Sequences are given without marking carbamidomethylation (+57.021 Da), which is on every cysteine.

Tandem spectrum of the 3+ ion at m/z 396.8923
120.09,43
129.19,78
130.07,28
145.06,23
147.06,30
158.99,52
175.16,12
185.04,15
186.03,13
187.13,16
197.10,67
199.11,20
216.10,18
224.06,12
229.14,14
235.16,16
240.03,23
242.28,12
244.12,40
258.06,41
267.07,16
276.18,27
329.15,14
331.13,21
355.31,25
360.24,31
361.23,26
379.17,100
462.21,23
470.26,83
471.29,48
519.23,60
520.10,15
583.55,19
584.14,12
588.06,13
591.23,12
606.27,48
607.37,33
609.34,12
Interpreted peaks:
  470.26 b4
  519.23 y4
  158.99 imm W
  606.27 y5
  360.24 y6²⁺
  147.06 y1
  276.18 y2
  355.31 b3 or b7-H2O²⁺
  462.21 y3
  520.10 y4+i
  242.28 b2
Interpretation: KLLDISGWEK
Estimated confidence: 99%
Mods: none
Error: +0.0 ppm
Share of listed intensity explained: 34%
Bonds covered: 7 of 9
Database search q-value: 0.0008
Precursor neutral mass: 1187.655 Da
Stretches of unproven order: K1-L2, L3-D4

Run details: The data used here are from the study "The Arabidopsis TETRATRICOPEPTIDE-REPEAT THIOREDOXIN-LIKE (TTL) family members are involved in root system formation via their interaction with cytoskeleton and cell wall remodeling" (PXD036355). The sample material stems from Arabidopsis thaliana. Sample conditions: material: seedlings (2-week-old); extract: anti-GFP immunoprecipitate. enzyme=trypsin. Spectrometer: Orbitrap Fusion. Fragment m/z values are accurate only to about 0.5.